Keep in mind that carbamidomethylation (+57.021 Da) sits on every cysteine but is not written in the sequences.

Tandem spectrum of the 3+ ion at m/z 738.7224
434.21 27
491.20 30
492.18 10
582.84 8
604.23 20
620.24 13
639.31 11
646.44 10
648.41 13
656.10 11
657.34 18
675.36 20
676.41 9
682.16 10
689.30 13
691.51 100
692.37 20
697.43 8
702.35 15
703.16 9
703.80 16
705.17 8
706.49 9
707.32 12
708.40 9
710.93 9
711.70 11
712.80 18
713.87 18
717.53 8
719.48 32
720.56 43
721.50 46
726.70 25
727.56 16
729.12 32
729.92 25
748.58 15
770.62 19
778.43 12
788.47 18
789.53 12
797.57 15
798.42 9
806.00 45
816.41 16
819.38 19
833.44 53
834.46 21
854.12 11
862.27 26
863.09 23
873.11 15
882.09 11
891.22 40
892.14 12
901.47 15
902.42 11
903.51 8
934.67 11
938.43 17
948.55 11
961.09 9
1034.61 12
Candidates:
1) QFCAIVNPPQSAILAIGSAEK (99%)
Modified residues: only the fixed ones
Elemental formula: C98H160N26O30S
Backbone bonds with an ion: 10 of 20
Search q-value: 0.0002
Stretches of unproven order: Q1-I5, P8-A12, A19-K21
Annotated peaks:
y4: 434.21
y5: 491.20
y5 iso1: 492.18
y6: 604.23
b5: 620.24
b12++ or y7-H2O: 657.34
y7: 675.36
y7 iso1: 676.41
y14++: 691.51
b6-NH3: 702.35
b6-NH3 iso1: 703.16
b6: 719.48
y15++: 748.58
b14++: 770.62
y8: 788.47
b15++: 806.00
b7-NH3: 816.41
b7: 833.44
b7 iso1: 834.46
b17++: 891.22
y9: 901.47
y9 iso1: 902.42
b18++: 934.67
b20++ or y20-H2O++: 1034.61

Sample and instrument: Digestion was done with trypsin. Method used for fragmentation: CID. MS2 resolution: low (0.5 m/z tolerance).